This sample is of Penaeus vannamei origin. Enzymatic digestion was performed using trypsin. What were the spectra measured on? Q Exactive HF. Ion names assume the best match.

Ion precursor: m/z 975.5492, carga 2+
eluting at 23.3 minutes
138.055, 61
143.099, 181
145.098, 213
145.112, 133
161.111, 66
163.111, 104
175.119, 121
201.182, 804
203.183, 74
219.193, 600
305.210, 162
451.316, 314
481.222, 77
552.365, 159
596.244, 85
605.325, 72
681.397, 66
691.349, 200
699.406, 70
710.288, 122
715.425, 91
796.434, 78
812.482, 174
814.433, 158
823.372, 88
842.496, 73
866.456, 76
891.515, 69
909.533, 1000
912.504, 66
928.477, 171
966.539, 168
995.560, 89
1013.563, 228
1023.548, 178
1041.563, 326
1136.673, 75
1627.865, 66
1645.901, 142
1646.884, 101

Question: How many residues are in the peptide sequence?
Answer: Length: 11 residues.

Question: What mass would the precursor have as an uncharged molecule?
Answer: By the relation M = (m/z − 1.00728) × 2, M is 1949.084 Da.

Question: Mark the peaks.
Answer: 451.316 y1, 552.365 y2, 715.425 y3, 812.482 y4, 909.533 y5, 1136.673 y7, 842.496 y9^2+, 699.406 b3, 814.433 b4, 928.477 b5, 1041.563 b6, 891.515 y5-H2O, 681.397 b3-H2O, 796.434 b4-H2O, 1023.548 b6-H2O, 691.349 b9-NH3^2+, 1013.563 a6, 966.539 precursor-H2O^2+, 305.210 intact tag

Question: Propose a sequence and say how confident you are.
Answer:
1. EHK[iTRAQ8plex]DNLPPYTK[iTRAQ8plex] (almost certain, 99%)

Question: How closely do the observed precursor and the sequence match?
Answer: Calculated m/z: 975.5489; error: +0.3 ppm.